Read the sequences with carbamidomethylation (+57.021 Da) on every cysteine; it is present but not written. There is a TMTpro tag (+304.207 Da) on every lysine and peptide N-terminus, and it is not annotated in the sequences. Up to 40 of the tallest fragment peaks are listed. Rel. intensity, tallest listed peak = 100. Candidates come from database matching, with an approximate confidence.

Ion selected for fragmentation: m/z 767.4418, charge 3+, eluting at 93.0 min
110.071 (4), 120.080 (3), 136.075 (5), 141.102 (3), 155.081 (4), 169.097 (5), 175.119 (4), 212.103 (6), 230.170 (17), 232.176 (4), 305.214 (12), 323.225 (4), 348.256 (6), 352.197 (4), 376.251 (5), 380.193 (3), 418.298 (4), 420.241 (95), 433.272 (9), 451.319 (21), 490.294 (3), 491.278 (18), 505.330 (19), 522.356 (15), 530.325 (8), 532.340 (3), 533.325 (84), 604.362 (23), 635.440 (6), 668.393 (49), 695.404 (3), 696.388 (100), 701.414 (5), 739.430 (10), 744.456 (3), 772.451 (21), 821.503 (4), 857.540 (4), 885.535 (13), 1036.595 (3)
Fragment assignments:
mz,ion
451.32,y1 +K
522.36,y2 +A
635.44,y3 +L
821.50,y5 +GE
490.29,y7++ +GT
1036.60,y8 +G
376.25,b1 +A
491.28,b2 +D
604.36,b3 +L
701.41,b4 +P
772.45,b5 +A
885.54,b6 +L
505.33,y2-NH3
348.26,a1
744.46,a5
857.54,a6
212.10,PGG internal
380.19,PGGPA internal
305.21,intact tag
Match: ADLPALPGGPAGGTGELAK
Assignment confidence: high
Lower-ranked matches: none
Modifications: only the fixed ones
Elemental formula: C90[13C]14H172N22[15N]4O31
Monoisotopic mass: 2299.3033 Da
Precursor error: +0.1 ppm
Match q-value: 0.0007
Residues the ladder does not order: P7-A11, G13-T14, G15-E16

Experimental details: The specimen is from Mus musculus. Recorded for this sample: material: chondrocytes; extract: total protein (unenriched); fraction: 04. Digestion enzyme: trypsin. Which instrument? Orbitrap Fusion Lumos.